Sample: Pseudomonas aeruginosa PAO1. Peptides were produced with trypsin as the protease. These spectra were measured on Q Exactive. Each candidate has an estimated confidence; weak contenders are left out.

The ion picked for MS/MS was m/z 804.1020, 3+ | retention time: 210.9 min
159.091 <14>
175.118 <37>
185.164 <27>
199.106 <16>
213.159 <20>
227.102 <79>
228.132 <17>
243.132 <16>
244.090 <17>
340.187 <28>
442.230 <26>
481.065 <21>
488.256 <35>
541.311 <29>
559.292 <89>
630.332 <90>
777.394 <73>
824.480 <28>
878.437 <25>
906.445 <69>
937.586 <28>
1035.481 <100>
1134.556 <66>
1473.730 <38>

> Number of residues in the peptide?
22 residues long.

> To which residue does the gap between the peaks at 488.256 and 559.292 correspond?
The interval measures 71.036 and matches alanine (A), residue mass 71.037.

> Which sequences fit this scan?
#1 VVDQVVALLPELVEEFAANAQR - 99%

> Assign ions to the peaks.
- 175.118: y1
- 488.256: y4
- 559.292: y5
- 630.332: y6
- 777.394: y7
- 906.445: y8
- 1035.481: y9
- 1134.556: y10
- 1473.730: y13
- 442.230: b4
- 824.480: b8
- 185.164: LV-28 internal
- 199.106: PE-28 internal
- 213.159: LV internal
- 227.102: PE internal
- 228.132: QV internal
- 243.132: EL internal
- 244.090: DQ internal
- 340.187: LPE internal